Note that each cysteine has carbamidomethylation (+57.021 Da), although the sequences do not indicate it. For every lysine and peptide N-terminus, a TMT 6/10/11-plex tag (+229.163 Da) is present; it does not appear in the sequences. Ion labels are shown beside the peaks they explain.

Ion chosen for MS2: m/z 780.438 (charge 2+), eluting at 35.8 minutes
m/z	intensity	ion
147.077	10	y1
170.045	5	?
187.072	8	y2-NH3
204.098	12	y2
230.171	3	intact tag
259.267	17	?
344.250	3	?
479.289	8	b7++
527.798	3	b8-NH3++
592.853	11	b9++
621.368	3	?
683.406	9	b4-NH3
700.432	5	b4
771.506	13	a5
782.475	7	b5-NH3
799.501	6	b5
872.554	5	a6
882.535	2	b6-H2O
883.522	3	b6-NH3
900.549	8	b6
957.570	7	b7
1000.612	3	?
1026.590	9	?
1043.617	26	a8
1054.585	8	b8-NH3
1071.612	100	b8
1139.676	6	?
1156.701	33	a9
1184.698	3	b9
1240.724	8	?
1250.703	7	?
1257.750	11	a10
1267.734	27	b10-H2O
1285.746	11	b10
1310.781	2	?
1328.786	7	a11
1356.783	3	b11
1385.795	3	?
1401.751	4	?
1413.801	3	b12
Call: RVSQVTGNLTAGQ, probability 0.99
Bond coverage: 9 of 12
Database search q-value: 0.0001
Protein match: Uncharacterized protein YhcB (yhcB, P54586)
Protein's organism: Bacillus subtilis
Measured neutral mass: 1558.861 Da
Order taken from the database: R1-Q4

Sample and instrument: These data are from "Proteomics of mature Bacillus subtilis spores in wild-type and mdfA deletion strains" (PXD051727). Source species: Bacillus subtilis PY79. Sample conditions: strain: PY79; material: mature spores; extract: high pH reversed-phase peptide fraction; fraction: 5. Proteins were digested with trypsin. The measurements were made on Orbitrap Fusion.